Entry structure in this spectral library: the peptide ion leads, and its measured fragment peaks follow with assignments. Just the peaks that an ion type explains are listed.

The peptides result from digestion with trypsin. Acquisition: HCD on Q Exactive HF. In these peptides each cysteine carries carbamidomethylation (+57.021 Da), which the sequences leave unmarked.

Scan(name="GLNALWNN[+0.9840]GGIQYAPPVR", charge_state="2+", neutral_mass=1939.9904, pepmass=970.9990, peaks=[(101.071, 72, "imm Q"), (136.076, 179, "imm Y"), (143.118, 117, "a2+"), (157.133, 48, "AL-CO internal"), (158.093, 56, "y1-NH3+"), (159.091, 146, "imm W"), (169.133, 56, "PV-CO internal"), (171.113, 97, "b2+"), (175.119, 175, "y1+"), (185.128, 52, "AL internal"), (186.087, 107, "NA internal"), (197.128, 84, "PV internal"), (228.134, 51, "LN internal"), (274.186, 44, "y2+"), (285.155, 374, "b3+"), (292.128, 60, "QY internal"), (299.170, 124, "LNA internal"), (328.197, 145, "a4+"), (339.165, 156, "b4-NH3+"), (356.192, 482, "b4+"), (371.240, 82, "y3+"), (451.266, 196, "b5-H2O+"), (452.250, 76, "b5-NH3+"), (468.292, 999, "y4+"), (539.330, 245, "y5+"), (638.331, 47, "b6-NH3+"), (655.359, 95, "b6+"), (702.391, 155, "y6+"), (830.452, 199, "y7+"), (943.539, 55, "y8+"), (1000.556, 126, "y9+"), (1057.577, 460, "y10+"), (1155.573, 50, "y11-NH3+"), (1172.604, 355, "y11+"), (1269.622, 103, "y12-NH3+"), (1286.646, 552, "y12+"), (1455.708, 53, "b14-H2O+"), (1472.727, 416, "y13+"), (1585.812, 82, "y14+")])
Assignment confidence: 0.99